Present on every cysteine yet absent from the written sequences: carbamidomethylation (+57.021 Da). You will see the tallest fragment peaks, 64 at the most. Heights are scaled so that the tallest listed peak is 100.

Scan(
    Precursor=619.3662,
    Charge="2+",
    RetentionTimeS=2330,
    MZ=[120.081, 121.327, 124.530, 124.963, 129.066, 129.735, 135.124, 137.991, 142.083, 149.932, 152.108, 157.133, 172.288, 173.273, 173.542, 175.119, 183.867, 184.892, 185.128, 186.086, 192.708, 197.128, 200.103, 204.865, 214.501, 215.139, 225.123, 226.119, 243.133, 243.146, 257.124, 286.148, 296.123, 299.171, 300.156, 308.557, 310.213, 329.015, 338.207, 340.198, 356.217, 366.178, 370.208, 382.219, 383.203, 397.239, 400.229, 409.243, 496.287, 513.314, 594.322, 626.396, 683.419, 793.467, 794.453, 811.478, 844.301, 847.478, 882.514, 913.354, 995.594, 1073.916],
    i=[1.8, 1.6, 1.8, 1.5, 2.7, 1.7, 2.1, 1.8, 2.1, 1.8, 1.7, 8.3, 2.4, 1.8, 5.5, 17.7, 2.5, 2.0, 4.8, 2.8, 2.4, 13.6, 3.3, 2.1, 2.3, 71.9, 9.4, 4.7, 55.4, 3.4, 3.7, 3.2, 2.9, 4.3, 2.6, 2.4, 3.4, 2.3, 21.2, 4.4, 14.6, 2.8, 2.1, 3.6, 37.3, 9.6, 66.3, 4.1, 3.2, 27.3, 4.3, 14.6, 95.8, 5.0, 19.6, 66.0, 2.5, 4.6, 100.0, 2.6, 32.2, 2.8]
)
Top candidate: ELLAQGLLPQR
Assignment confidence: 99%
Chemical formula: C55H96N16O16
Backbone bonds with an ion: 8 of 10
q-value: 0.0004
Precursor neutral mass: 1236.718 Da
Stretches of unproven order: E1-L2, P9-Q10
Explained peaks:
882.514,y8
683.419,y6
215.139,a2
400.229,y3
811.478,y7
243.133,b2
383.203,y3-NH3
995.594,y9
513.314,y4
338.207,b3-H2O
794.453,y7-NH3
175.119,y1
356.217,b3
626.396,y5
225.123,b2-H2O
157.133,int(LA-CO)
185.128,int(LA)
226.119,int(PQ)
299.171,int(QGL)
594.322,b6-H2O
409.243,b4-H2O
257.124,int(AQG)
382.219,y3-H2O
200.103,int(AQ)
286.148,y2-NH3
496.287,y4-NH3
186.086,int(QG)
370.208,int(LAQG)

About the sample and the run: The digestion used trypsin. The instrument in this experiment was Orbitrap Fusion.